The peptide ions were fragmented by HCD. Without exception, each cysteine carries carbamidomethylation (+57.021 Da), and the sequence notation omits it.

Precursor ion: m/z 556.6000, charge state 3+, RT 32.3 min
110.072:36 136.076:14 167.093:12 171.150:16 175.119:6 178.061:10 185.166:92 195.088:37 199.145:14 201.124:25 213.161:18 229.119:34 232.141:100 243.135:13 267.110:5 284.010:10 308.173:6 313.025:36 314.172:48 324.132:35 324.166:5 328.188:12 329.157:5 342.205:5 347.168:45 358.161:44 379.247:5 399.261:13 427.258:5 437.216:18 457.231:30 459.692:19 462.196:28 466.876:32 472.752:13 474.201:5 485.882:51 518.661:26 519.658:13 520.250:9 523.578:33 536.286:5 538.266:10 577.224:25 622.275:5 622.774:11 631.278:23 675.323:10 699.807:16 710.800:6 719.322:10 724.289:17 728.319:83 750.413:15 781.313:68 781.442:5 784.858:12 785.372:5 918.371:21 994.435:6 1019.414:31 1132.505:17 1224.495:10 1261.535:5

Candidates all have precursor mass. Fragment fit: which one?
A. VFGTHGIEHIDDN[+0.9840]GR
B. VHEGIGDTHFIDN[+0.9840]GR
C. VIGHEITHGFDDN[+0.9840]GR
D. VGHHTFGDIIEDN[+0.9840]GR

C = VIGHEITHGFDDN[+0.9840]GR. The matched b and y ions number 6 for A, 7 for B, 19 for C and 5 for D.

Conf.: 99%
Fragment matches:
- 110.072: H immonium
- 167.093: int. GH-CO
- 175.119: y1+
- 185.166: a2+
- 195.088: int. GH
- 213.161: b2+
- 232.141: y2+
- 243.135: int. EI
- 267.110: int. HE
- 308.173: int. IGH
- 324.132: int. GHE
- 329.157: y3-H2O+
- 347.168: y3+
- 437.216: int. IGHE
- 459.692: y8++
- 462.196: y4+
- 466.876: y12+++
- 472.752: b9++
- 485.882: y13+++
- 523.578: y14+++
- 536.286: b5+
- 577.224: y5+
- 622.275: y11-H2O++
- 631.278: y11++
- 699.807: y12++
- 724.289: y6+
- 728.319: y13++
- 750.413: b7+
- 781.313: y7+
- 784.858: y14++
- 918.371: y8+
- 1019.414: y9+
- 1132.505: y10+